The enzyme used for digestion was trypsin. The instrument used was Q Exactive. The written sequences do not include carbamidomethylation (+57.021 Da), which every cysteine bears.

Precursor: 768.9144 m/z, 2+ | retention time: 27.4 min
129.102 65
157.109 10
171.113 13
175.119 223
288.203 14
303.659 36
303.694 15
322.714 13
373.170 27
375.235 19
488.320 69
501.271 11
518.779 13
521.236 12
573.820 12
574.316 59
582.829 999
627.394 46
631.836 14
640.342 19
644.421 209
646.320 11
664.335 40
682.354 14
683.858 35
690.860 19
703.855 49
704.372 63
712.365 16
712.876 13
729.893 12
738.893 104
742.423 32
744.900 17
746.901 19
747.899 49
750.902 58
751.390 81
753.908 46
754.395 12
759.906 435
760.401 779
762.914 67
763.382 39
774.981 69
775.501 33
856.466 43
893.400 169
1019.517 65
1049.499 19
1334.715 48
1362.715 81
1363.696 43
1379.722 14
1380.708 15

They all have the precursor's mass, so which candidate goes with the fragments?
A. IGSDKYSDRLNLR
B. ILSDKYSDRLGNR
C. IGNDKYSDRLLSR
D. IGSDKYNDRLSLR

Candidate D. For the b and y ions, the match counts are 12 for A, 3 for B, 10 for C and 17 for D.

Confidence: 99%
Peak labels: 157.109: y1-H2O; 171.113: b2; 175.119: y1; 288.203: y2; 373.170: b4; 375.235: y3; 488.320: y4; 501.271: b5; 518.779: y8^2; 521.236: int DKYN; 573.820: y9-H2O^2; 574.316: y9-NH3^2; 582.829: y9^2; 627.394: y5-NH3; 640.342: y10^2; 644.421: y5; 646.320: b6-H2O; 664.335: b6; 683.858: y11^2; 703.855: y12-NH3^2; 712.365: y12^2; 742.423: y6-NH3; 759.906: precursor-H2O^2; 760.401: precursor-NH3^2; 856.466: y7-NH3; 893.400: b8; 1049.499: b9; 1334.715: a12; 1362.715: b12